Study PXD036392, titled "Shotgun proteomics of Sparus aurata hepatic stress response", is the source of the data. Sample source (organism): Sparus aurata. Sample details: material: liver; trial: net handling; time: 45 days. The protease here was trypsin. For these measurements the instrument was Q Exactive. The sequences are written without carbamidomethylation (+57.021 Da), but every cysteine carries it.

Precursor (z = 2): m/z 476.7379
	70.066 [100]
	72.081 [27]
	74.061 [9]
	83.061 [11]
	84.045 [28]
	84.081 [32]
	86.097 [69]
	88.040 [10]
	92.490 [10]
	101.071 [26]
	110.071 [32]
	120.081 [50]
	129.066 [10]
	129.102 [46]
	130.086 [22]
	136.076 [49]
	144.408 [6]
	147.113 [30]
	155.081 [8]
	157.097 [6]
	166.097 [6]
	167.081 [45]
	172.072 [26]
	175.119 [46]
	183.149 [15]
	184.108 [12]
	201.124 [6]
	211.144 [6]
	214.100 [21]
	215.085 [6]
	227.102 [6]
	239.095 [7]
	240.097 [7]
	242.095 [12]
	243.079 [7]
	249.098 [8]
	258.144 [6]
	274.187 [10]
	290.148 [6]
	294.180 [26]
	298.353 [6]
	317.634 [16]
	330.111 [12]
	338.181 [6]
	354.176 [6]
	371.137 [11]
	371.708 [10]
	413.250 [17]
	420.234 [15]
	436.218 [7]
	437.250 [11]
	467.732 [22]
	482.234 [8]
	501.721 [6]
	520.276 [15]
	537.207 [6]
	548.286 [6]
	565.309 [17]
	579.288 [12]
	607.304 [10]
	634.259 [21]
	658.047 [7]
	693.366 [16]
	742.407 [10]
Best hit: QMQQYVR
Match probability: 99%
PTMs: none | Mass error: +1.7 ppm | Matched intensity: 25% | Bonds covered: 5 of 6 | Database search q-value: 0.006 | Measured neutral mass: 951.461 Da | Residues the ladder does not order: Q1-M2
Annotated peaks: y1 175.119 | y2 274.187 | y3 437.250 | y4 565.309 | y5 693.366 | y4-17 548.286 | b2-18 242.095 | b2-17 243.079 | b3-17 371.137 | a1 101.071 | prec-18(2+) 467.732 | imm V 72.081 | imm Q-17 84.045 | imm Y 136.076